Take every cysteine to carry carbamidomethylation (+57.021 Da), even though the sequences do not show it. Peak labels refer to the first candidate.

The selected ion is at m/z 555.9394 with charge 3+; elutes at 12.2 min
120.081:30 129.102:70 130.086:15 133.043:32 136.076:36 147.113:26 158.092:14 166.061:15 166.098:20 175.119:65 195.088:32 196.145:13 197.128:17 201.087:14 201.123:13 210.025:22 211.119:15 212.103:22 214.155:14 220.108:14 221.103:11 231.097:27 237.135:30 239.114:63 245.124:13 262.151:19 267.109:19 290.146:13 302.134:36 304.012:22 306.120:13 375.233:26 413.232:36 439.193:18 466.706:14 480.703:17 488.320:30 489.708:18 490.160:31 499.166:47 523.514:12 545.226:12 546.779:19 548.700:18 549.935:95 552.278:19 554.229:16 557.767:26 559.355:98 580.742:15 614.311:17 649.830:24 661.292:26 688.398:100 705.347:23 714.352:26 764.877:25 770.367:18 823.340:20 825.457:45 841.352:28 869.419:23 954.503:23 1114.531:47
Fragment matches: y1 at 175.119, y2 at 262.151, y3 at 375.233, y4 at 488.320, y5 at 559.355, y6 at 688.398, y7 at 825.457, y7++ at 413.232, y8 at 954.503, y9 at 1114.531, y9++ at 557.767, y10++ at 614.311, y11++ at 649.830, y12++ at 714.352, y13++ at 764.877, b2 at 239.114, b4 at 439.193, b5 at 552.278, b7 at 841.352, b8++ at 489.708, b9++ at 554.229, y1-NH3 at 158.092, y2-NH3 at 245.124, y12-H2O++ at 705.347, b2-H2O at 221.103, b7-H2O at 823.340, b8-H2O++ at 480.703, b9-H2O++ at 545.226, b10-H2O++ at 580.742, a2 at 211.119, prec-H2O+++ at 549.935, internal-EA at 201.087, internal-LS at 201.123, internal-TE at 231.097, internal-EH at 267.109, internal-TEA at 302.134, C(cam) immonium at 133.043
Sequences that fit:
#1 HTEAICEHEALLSR - 0.99
PTMs: only the fixed ones
Precursor error: +1.4 ppm
Intensity explained: 65%
Backbone bonds with an ion: 13 of 13
Protein match: Probable inactive 1-aminocyclopropane-1-carboxylate synthase-like protein 2 (ACCSL, Q4AC99)
Taxon: Homo sapiens
Measured neutral mass: 1664.796 Da

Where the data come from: This sample is of Homo sapiens origin. The sample: material: oocyte (single cell); time: metaphase II; treatment: in vitro maturation. Digestion was done with trypsin. Spectra were acquired by HCD fragmentation; the instrument was Q Exactive HF.